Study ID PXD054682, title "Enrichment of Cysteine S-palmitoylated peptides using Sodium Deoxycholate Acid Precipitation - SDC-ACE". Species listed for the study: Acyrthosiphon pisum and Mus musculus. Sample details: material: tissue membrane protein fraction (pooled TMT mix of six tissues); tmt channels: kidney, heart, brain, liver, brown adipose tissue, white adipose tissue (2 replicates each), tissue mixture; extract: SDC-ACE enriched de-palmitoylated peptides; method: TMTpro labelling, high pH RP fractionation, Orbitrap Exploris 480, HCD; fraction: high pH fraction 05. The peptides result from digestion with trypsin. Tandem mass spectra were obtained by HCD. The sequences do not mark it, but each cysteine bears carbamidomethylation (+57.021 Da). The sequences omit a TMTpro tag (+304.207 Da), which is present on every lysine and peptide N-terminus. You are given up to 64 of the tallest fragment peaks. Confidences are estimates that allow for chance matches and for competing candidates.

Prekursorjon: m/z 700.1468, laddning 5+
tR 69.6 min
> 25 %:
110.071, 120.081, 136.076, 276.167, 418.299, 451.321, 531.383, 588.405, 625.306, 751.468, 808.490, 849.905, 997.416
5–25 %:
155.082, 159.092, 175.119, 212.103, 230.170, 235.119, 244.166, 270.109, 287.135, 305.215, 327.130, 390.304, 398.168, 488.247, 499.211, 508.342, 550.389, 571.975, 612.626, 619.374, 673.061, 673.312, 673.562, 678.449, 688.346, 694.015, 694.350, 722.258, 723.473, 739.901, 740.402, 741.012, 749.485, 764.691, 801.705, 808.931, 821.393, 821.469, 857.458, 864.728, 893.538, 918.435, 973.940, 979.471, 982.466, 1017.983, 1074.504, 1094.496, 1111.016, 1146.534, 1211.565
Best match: LLGYGPGDQAGEAQHGFLLRDPCDHPDTR
ID confidence: very high, 99%
Error: +1.8 ppm; Matched intensity: 75%; Bond coverage: 18 of 28; Protein: UMP-CMP kinase 2, mitochondrial (Cmpk2, Q3U5Q7); Position in protein: 115-143; Measured neutral mass: 3495.698 Da
Interpreted peaks:
110.071  H immonium
120.081  F immonium
136.076  Y immonium
155.082  internal GP
175.119  y1
212.103  internal GPG
235.119  internal HP
270.109  internal PGD
276.167  y2
305.215  intact tag
327.130  internal GPGD
390.304  a1
398.168  internal PGDQ
418.299  b1
488.247  y4
499.211  y8(2+)
531.383  b2
588.405  b3
612.626  y15(3+)
625.306  y5
722.258  internal PCDHPD
723.473  a4
741.012  y19(3+)
751.468  b4
764.691  y20(3+)
808.490  b5
821.393  y13(2+)
849.905  y14(2+)
864.728  y23(3+)
918.435  y15(2+)
982.466  y16(2+)
997.416  y8
1017.983  y17(2+)
1111.016  y19(2+)
1146.534  y20(2+)